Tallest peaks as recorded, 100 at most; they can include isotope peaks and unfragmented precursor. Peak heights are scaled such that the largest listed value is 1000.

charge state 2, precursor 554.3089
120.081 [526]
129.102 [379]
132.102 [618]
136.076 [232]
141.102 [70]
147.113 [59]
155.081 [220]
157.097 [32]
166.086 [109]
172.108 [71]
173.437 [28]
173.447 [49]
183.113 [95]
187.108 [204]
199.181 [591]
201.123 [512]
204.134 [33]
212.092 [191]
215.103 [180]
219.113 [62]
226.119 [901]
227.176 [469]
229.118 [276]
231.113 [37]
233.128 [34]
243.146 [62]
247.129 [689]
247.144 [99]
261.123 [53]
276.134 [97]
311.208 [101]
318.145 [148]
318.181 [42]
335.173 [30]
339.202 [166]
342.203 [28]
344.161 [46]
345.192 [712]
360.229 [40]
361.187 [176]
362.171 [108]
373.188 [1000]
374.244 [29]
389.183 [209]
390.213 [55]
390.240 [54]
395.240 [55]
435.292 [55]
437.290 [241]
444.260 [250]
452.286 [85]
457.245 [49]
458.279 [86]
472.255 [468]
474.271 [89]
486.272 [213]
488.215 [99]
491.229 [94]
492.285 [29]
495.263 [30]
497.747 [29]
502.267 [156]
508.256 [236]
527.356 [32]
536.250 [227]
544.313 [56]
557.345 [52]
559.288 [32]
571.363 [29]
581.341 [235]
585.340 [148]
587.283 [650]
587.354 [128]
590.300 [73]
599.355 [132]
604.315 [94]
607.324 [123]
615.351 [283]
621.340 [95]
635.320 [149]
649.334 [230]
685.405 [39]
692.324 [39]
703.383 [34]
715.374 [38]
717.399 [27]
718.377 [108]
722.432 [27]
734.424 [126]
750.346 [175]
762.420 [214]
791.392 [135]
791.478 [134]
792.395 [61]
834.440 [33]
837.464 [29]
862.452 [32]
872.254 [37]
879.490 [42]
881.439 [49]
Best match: IIYPGAFVDL
How sure: high, 99%
Formula: C55H82N10O14
Calculated monoisotopic mass: 1106.6012 Da
Share of listed intensity explained: 49%
Bond coverage: 7 of 9
Explained peaks:
373.188 → int PGAF
226.119 → int PGA
247.129 → y2
587.283 → int PGAFVD
132.102 → y1
199.181 → a2
120.081 → immonium F
227.176 → b2
472.255 → int PGAFV
615.351 → b6
229.118 → y2-H2O
136.076 → immonium Y
762.420 → b7
389.183 → int YPGA
318.145 → int YPG
587.354 → a6
734.424 → a7
718.377 → y7
362.171 → int FVD
276.134 → int GAF
544.313 → b5
390.240 → b3
881.439 → y8
318.181 → int AFV

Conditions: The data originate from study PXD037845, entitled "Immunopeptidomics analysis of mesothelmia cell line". Origin (species): Homo sapiens. There was no protease digestion in this experiment. The peptides were measured on Orbitrap Fusion.